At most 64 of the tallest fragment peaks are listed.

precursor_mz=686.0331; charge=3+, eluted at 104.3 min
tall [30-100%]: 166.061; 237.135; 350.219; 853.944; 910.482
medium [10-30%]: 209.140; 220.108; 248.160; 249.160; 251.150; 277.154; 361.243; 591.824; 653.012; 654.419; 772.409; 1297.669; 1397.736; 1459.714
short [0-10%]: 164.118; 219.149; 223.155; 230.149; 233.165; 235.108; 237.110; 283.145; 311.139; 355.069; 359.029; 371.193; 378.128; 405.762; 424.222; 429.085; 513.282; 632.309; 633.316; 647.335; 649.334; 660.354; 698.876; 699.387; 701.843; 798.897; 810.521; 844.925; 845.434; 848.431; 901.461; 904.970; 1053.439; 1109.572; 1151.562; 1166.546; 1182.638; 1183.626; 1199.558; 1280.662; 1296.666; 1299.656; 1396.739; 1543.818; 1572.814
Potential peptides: {"VHLYFVDENERPPVLTK": 0.99}
Theoretical neutral mass: 2055.0789 Da; Bonds covered: 12 of 16; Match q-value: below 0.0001
Peak assignments:
- 248.160: y2
- 361.243: y3
- 654.419: y6
- 810.521: y7
- 405.762: y7(2+)
- 1182.638: y10
- 591.824: y10(2+)
- 1297.669: y11
- 649.334: y11(2+)
- 1396.739: y12
- 698.876: y12(2+)
- 1543.818: y13
- 772.409: y13(2+)
- 853.944: y14(2+)
- 910.482: y15(2+)
- 653.012: y16(3+)
- 237.135: b2
- 350.219: b3
- 513.282: b4
- 660.354: b5
- 701.843: b11(2+)
- 798.897: b13(2+)
- 848.431: b14(2+)
- 904.970: b15(2+)
- 230.149: y2-H2O
- 1280.662: y11-NH3
- 844.925: y14-H2O(2+)
- 845.434: y14-NH3(2+)
- 209.140: a2
- 223.155: int. HL-CO
- 249.160: int. LY-CO
- 251.150: int. HL
- 277.154: int. LY
- 283.145: int. YF-CO
- 311.139: int. YF
- 424.222: int. LYF
- 1397.736: y12+i

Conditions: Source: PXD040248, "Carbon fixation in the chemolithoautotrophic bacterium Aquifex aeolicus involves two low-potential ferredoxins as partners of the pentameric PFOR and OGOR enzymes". The material is from Aquifex aeolicus. Conditions of this sample: strain: VF5; material: cells; medium: SME mineral medium with H2/CO2 and thiosulfate; time: late exponential phase; extract: soluble fraction. Enzyme: trypsin. Acquired on Q Exactive with HCD.